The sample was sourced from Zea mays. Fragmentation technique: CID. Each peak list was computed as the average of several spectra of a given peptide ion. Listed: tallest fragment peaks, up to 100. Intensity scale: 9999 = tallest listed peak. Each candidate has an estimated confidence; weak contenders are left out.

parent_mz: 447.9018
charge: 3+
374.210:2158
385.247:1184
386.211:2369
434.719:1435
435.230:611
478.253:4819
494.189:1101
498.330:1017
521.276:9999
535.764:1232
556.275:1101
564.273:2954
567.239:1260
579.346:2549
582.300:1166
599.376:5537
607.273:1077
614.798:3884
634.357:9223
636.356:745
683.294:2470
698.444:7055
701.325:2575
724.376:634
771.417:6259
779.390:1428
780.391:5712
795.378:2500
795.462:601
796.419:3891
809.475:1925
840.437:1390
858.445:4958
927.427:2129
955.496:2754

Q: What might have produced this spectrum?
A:
1) LTGDPSHLFAAGR, 99%

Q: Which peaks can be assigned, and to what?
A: y4 at 374.210 | y7++ at 386.211 | internal-PSHL at 435.230 | y9++ at 478.253 | y5 at 521.276 | y10++ at 535.764 | y11++ at 564.273 | internal-PSHLF at 582.300 | y12++ at 614.798 | y6 at 634.357 | y7 at 771.417 | y8-H2O at 840.437 | y8 at 858.445 | y9 at 955.496

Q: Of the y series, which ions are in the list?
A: y4, y5, y6, y7, y8, y9, y10, y11 and y12.

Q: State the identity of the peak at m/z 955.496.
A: The signal at m/z 955.496 is annotated y9: the last 9 residues (PSHLFAAGR), charge 1+.

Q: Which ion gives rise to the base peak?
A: Ion: y5. m/z: 521.276. Corresponds to the last 5 residues (FAAGR), charge 1+.